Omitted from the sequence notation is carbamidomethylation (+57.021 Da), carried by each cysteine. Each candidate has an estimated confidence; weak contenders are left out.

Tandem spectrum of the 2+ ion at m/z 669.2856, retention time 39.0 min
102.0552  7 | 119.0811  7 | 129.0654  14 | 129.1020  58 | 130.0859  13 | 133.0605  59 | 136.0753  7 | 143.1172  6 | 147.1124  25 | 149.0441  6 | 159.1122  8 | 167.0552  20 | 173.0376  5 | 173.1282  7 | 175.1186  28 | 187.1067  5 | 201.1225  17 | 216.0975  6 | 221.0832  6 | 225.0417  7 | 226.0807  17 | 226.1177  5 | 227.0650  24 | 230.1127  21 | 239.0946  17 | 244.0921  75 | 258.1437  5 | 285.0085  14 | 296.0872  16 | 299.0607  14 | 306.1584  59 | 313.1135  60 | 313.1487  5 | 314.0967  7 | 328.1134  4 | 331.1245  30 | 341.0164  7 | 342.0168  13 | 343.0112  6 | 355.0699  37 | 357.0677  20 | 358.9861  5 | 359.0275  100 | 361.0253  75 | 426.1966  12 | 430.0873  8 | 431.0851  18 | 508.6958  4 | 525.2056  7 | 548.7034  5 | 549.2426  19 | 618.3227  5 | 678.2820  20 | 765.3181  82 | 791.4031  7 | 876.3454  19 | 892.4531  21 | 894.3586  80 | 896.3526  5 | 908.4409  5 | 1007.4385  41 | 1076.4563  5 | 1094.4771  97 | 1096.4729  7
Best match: N[+0.9840]QSLESEQDMR (good, 85%) or NQ[+0.9840]SLESEQDMR (speculative, 10%)
The fragments leave the site open.
Modifications: deamidation on N1 | Monoisotopic mass: 1336.5565 Da | Mass error: +0.1 ppm | Matched intensity: 50% | Bond coverage: 8 of 10 | Protein: Serine/threonine-protein phosphatase with EF-hands 1 (PPEF1, O14829) | Location: 82-92 | Protein's organism: Homo sapiens
Identified fragments (first sequence): 175.1186 is y1 +R, 306.1584 is y2 +M, 549.2426 is y4 +QD, 678.2820 is y5 +E, 765.3181 is y6 +S, 894.3586 is y7 +E, 1007.4385 is y8 +L, 1094.4771 is y9 +S, 244.0921 is b2 +N[+0.9840]Q, 331.1245 is b3 +S, 876.3454 is y7-H2O, 1076.4563 is y9-H2O, 226.0807 is b2-H2O, 227.0650 is b2-NH3, 313.1135 is b3-H2O, 314.0967 is b3-NH3, 426.1966 is b4-H2O, 216.0975 is a2, 173.1282 is SL-CO internal, 201.1225 is SL internal, 102.0552 is Imm-E

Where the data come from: Organism: Homo sapiens. Conditions of this sample: material: ejaculated spermatozoa. The proteins underwent trypsin digestion. The data were collected using HCD fragmentation.